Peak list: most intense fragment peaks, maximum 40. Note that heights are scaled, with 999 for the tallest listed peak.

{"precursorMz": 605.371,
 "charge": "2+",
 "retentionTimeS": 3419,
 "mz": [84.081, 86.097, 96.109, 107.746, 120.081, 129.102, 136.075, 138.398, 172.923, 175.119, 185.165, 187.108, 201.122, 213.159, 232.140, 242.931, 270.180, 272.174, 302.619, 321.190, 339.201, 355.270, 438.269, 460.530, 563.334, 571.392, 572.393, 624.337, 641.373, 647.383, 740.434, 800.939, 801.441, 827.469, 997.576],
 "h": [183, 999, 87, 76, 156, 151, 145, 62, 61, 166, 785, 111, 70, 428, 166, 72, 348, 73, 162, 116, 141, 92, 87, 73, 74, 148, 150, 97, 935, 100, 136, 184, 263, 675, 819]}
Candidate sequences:
* IVGLSVPLANAR [99%]
Modifications: none
Molecular formula: C54H96N16O15
Theoretical neutral mass: 1208.7241 Da
Backbone bonds with an ion: 6 of 11
From protein: RNA helicase (ASPBRDRAFT_42964, A0A1L9UIZ0)
Protein's organism: Aspergillus brasiliensis
Neutral mass: 1208.727 Da
Residues the ladder does not order: I1-V2, P7-A11
Ion assignments: 86.097 = immonium L/I; 175.119 = y1; 185.165 = a2; 187.108 = internal SV; 201.122 = internal LS; 213.159 = b2; 270.180 = b3; 321.190 = y6 2+; 624.337 = y6-NH3; 641.373 = y6; 740.434 = y7; 827.469 = y8; 997.576 = y10

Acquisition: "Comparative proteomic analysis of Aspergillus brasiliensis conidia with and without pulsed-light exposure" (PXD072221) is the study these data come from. organism=Aspergillus brasiliensis CBS 101740. Sample conditions: strain: CBS 101740; material: conidia; treatment: untreated control; dose: 0 J/cm2. The protease here was trypsin. Instrument: Q Exactive HF.